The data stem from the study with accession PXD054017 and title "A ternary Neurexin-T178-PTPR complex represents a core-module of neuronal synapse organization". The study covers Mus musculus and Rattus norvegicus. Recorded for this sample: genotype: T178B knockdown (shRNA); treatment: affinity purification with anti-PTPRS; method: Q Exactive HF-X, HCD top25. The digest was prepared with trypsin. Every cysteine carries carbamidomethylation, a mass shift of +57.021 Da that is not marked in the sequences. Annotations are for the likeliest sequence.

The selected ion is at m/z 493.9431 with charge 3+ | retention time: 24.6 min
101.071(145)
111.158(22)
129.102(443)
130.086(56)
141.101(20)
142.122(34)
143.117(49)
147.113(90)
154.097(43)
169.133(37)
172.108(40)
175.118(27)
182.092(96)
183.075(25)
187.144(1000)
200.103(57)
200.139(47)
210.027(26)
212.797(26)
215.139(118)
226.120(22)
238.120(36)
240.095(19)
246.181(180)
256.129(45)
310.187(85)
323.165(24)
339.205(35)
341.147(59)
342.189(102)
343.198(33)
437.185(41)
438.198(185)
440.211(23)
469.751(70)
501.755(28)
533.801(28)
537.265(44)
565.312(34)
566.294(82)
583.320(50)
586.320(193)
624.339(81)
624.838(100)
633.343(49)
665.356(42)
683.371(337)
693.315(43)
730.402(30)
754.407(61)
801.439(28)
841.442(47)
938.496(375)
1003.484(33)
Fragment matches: 147.113 is y1 +K, 246.181 is y2 +V, 586.320 is y5 +PQD, 683.371 is y6 +P, 342.189 is y6++, 754.407 is y7 +A, 841.442 is y8 +S, 938.496 is y9 +P, 469.751 is y9++, 533.801 is y10++ +K, 633.343 is y12++ +QA, 215.139 is b2 +TL, 343.198 is b3 +Q, 129.102 is y1-H2O, 130.086 is y1-NH3, 665.356 is y6-H2O, 624.339 is y12-H2O++, 624.838 is y12-NH3++, 187.144 is a2, 172.108 is internal QA-CO, 200.103 is internal QA, 200.139 is internal AK, 226.120 is internal PQ, 238.120 is internal PSA-H2O, 256.129 is internal PSA, 341.147 is internal PQD, 438.198 is internal PPQD, 440.211 is internal PQDV, 537.265 is internal PPQDV, 101.071 is Imm-Q
Peptide: TLQAKPSAPPQDVK
Confidence: very strong
Modifications: none; Molecular formula: C65H110N18O21; Calculated mass: 1478.8093 Da; Precursor error: -1.2 ppm; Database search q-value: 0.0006; Measured neutral mass: 1478.807 Da; Stretches of unproven order: T1-L2, P10-D12